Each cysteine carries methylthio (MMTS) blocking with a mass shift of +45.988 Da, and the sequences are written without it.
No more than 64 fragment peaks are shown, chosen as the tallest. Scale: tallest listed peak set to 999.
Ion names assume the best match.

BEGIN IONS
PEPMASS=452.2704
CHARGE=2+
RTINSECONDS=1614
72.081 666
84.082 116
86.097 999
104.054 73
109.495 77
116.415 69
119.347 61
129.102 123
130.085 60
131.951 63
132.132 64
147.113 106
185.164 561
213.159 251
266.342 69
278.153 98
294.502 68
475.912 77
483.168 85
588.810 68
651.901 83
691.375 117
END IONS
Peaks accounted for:
immonium V: 72.081
immonium K-NH3: 84.082
immonium L/I: 86.097
immonium M: 104.054
y1-H2O: 129.102
y1-NH3: 130.085
y1: 147.113
a2: 185.164
b2: 213.159
y2: 278.153
y7: 691.375
Suggested sequence: VLIASAAMK
Chance of being right: 0.90
Modified residues: none; Monoisotopic mass: 902.5259 Da; Precursor mass error: +0.4 ppm; Protein: Succinate--CoA ligase [ADP-forming] subunit beta, mitochondrial (LOC103507361, A0A1S3CXT8); Position in protein: 399-407; Protein's organism: Diaphorina citri

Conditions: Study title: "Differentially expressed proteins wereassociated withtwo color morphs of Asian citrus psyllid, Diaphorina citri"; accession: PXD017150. The biological material was derived from Diaphorina citri. The peptides come from proteins digested with trypsin. The instrument in this experiment was Q Exactive.